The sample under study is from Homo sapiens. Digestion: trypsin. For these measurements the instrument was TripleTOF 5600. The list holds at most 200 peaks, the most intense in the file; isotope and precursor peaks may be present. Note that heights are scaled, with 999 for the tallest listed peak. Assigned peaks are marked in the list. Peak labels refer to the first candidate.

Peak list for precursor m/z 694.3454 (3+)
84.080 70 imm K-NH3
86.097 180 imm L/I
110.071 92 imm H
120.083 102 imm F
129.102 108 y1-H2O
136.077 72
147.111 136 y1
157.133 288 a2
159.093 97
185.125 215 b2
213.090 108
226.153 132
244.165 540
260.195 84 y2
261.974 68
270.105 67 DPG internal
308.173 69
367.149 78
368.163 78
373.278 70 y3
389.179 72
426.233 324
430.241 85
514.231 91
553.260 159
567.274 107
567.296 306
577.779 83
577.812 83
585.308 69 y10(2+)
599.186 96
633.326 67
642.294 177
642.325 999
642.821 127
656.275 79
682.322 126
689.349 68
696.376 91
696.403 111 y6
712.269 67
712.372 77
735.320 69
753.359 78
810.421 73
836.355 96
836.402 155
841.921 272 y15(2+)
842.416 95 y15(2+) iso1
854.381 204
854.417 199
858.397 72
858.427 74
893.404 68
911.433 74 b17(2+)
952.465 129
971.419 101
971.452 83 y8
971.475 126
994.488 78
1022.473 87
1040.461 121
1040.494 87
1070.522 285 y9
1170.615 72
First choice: ALVDPGPDFVVC(+57.02)DEGHILK - firm, 99%
Molecular formula: C93H145N23O29S
Theoretical neutral mass: 2080.0299 Da
Error: -7.5 ppm
Cleavages seen: 9 of 18
Organism: Homo sapiens
Precursor neutral mass: 2080.014 Da
Order not shown by the fragments: A1-L2, V3-D4, P5-F9, C12-D13, E14-H16